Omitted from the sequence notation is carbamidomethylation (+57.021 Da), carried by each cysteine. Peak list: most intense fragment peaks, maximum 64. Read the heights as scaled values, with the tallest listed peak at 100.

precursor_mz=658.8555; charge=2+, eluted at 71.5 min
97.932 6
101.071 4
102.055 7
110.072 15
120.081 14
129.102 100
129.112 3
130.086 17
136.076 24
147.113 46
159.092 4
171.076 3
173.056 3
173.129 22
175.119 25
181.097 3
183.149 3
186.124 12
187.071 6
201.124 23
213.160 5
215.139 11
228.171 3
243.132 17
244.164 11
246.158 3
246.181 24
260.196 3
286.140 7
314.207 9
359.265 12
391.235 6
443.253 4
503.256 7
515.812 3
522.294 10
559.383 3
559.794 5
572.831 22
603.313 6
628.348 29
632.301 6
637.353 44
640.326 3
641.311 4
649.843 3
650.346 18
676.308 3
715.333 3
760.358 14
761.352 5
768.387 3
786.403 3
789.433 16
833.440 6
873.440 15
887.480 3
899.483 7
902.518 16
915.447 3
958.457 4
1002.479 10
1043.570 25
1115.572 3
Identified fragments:
147.113 y1 +K
246.181 y2 +V
359.265 y3 +L
559.383 y5 +TV
789.433 y7 +DD
902.518 y8 +L
515.812 y9(2+) +K
572.831 y11(2+) +GG
173.056 b1 +(carb)-E
958.457 b9
129.102 y1-18
130.086 y1-17
228.171 y2-18
443.253 y8-17(2+)
650.346 parent-17(2+)
314.207 int. TVL
102.055 imm. E
Call: (carb)-EGGKLDDTVLVK (confidence 90%)
Mods: carbamylation on the N-terminus; Chemical formula: C56H97N15O21; Calculated monoisotopic mass: 1315.6983 Da; Precursor error: -1.4 ppm; Backbone bonds with an ion: 8 of 11; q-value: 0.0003; Measured neutral mass: 1315.696 Da; Order not fixed by the main ion series: T8-V9

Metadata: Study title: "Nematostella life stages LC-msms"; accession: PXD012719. The sample under study is from Nematostella vectensis. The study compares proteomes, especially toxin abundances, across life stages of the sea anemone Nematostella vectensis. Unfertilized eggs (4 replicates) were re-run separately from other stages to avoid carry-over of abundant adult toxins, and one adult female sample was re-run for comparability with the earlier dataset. Proteins were digested with trypsin. For these measurements the instrument was Q Exactive and fragmentation was done by HCD.